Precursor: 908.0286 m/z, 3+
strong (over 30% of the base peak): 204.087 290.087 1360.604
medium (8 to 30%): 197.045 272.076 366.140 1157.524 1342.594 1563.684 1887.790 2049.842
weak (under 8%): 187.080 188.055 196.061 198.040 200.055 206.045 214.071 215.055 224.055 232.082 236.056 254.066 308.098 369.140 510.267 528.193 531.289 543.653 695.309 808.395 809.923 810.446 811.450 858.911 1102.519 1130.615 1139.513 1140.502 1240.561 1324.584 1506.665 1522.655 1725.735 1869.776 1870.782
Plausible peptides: not identified
Precursor neutral mass: 2721.064 Da

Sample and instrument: The biological source of the sample is Homo sapiens. The protease here was trypsin. MS/MS on Q Exactive HF, fragmentation by CID.